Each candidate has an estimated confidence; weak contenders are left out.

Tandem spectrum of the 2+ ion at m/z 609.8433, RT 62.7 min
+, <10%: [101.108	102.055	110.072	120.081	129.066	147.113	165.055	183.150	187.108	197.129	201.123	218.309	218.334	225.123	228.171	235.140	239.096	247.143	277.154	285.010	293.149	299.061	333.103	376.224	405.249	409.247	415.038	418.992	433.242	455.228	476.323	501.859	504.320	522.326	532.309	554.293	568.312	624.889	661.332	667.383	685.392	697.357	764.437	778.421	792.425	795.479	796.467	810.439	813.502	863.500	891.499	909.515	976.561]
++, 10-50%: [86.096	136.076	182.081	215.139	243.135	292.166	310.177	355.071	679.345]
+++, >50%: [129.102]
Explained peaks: 182.081 -> y1 +Y, 310.177 -> y2 +K, 409.247 -> y3 +V, 522.326 -> y4 +I, 685.392 -> y5 +Y, 813.502 -> y6 +K, 976.561 -> y7 +Y, 243.135 -> b2 +EI, 697.357 -> b5 +YKY, 810.439 -> b6 +I, 909.515 -> b7 +V, 292.166 -> y2-H2O, 293.149 -> y2-NH3, 504.320 -> y4-H2O, 796.467 -> y6-NH3, 225.123 -> b2-H2O, 679.345 -> b5-H2O, 792.425 -> b6-H2O, 891.499 -> b7-H2O, 102.055 -> a1, 215.139 -> a2, 228.171 -> internal VK, 277.154 -> internal IY, 376.224 -> internal YIV, 405.249 -> internal IYK, 455.228 -> internal YKY, 568.312 -> internal IYKY, 86.096 -> imm L/I, 101.108 -> imm K, 136.076 -> imm Y
Proposed sequence: EIYKYIVKY
Match confidence: 0.99
Modified residues: none; Molecular formula: C61H91N11O15; Precursor mass error: +2.0 ppm; Matched intensity: 52%; Protein match: Plexin-C1 (PLXNC1, O60486); Protein's organism: Homo sapiens; Observed mass: 1217.672 Da; Order not shown by the fragments: E1-I2

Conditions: The sample analysed here came from Homo sapiens. Conditions of this sample: extract: MHC class I immunoprecipitated peptides. The spectra come from peptides that were not subjected to protease digestion. What were the spectra measured on? orbitrap.